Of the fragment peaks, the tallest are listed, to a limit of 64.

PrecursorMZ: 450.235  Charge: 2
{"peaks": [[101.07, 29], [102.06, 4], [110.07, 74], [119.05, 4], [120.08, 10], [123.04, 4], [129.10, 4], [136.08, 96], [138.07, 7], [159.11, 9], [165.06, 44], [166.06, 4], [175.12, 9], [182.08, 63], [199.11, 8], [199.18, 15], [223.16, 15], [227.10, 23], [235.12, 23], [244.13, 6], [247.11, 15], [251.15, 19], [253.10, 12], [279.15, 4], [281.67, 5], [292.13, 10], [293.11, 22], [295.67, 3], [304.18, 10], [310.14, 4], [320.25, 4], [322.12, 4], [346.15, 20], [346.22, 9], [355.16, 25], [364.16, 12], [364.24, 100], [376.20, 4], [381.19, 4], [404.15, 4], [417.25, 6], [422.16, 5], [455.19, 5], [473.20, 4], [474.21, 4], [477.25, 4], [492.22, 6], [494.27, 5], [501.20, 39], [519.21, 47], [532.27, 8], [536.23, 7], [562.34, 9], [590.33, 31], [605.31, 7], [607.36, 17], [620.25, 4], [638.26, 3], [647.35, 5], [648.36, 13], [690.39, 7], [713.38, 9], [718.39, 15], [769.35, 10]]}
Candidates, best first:
  ILHPEQY: likely
Measured neutral mass: 898.455 Da
Fragment assignments:
101.07: immonium Q
102.06: immonium E
110.07: immonium H
136.08: immonium Y
182.08: y1
199.11: internal PE-CO
199.18: a2
223.16: internal LH-CO
227.10: internal PE
235.12: internal HP
251.15: internal LH
292.13: y2-H2O
293.11: y2-NH3
295.67: b5 2+
310.14: y2
346.15: internal HPE-H2O
346.22: b3-H2O
355.16: internal PEQ
364.16: internal HPE
364.24: b3
422.16: y3-NH3
477.25: internal LHPE
492.22: internal HPEQ
519.21: y4-NH3
536.23: y4
562.34: a5
590.33: b5
690.39: a6
718.39: b6
769.35: y6-NH3

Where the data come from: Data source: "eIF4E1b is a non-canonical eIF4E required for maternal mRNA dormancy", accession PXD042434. Source organism: Danio rerio. For digestion, trypsin was used. Precursors were fragmented using HCD.